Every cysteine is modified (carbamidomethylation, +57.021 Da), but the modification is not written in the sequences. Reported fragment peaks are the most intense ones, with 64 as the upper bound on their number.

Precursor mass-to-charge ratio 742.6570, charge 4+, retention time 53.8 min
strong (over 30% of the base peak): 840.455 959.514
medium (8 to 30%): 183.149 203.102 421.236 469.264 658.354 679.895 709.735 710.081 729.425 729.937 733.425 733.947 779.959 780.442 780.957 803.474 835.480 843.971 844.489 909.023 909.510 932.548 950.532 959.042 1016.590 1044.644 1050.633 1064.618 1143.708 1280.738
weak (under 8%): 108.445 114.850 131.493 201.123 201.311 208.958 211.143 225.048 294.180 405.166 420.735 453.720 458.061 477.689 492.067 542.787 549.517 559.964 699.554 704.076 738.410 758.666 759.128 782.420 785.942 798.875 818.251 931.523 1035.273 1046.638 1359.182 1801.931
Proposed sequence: VALRGEDVPLTEQTVSQVLQSAKEQIK isolated at M+1 [possible] or VALRGEDVPLTEQ(deam)TVSQVLQSAKEQIK [possible]
Deamidation and a 13C precursor both add about 1 Da.
Organism: Homo sapiens
Ions assigned for the leading candidate:
- 420.735: b8++
- 421.236: b8++ 13C
- 469.264: b9++
- 679.895: y12++
- 709.735: y19+++
- 729.425: y13++
- 779.959: y14++
- 803.474: y7+
- 835.480: y15-NH3++
- 840.455: b8+
- 843.971: y15++
- 931.523: y8+
- 959.042: y17++

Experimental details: The sample material stems from Homo sapiens. The study builds a mass spectrometry based draft of the human proteome from many human tissues, body fluids and cell lines, with the aim of detecting as many proteins as possible, including 'missing proteins'. These runs appear to be the adopted collection in which each sample was split into about 24 fractions, each measured separately. Proteins were cut into peptides with trypsin. Acquired with HCD fragmentation.